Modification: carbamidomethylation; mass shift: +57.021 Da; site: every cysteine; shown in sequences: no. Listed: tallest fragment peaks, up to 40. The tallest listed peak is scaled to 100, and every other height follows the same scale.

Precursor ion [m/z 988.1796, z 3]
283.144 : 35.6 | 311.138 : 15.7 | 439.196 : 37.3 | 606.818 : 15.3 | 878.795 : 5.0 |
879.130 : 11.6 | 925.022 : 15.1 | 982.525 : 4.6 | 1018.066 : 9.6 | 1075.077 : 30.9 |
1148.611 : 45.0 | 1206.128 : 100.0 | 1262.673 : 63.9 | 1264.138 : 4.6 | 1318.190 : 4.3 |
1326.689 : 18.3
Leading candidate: YFQIDFNADENVRPLLAGQQLNQLR
Confidence: strong, 90%
PTMs: none
Elemental formula: C132H204N38O40
Monoisotopic mass: 2961.5097 Da
Precursor mass error: +2.5 ppm
Matched intensity: 91%
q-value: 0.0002
Source protein: Uroporphyrin-III C-methyltransferase (PP_0188, Q88RE3)
Location: 260-284
Precursor neutral mass: 2961.517 Da
Residues the ladder does not order: Y1-F2, E10-R25
Peaks accounted for: 283.14 (a2), 311.14 (b2), 439.20 (b3), 925.02 (y16^2), 982.53 (y17^2), 1018.07 (y18^2), 1075.08 (y19^2), 1148.61 (y20^2), 1206.13 (y21^2), 1262.67 (y22^2), 1318.19 (y23-17^2), 1326.69 (y23^2)

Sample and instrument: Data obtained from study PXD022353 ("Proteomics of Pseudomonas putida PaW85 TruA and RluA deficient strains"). organism=Pseudomonas putida KT2440. Sample details: strain: PaW85 (KT2440 isogenic); material: whole cells; genotype: truA deletion; medium: M9 glucose + casamino acids; time: mid-log phase. Digestion enzyme: trypsin. Acquisition instrument: LTQ Orbitrap XL.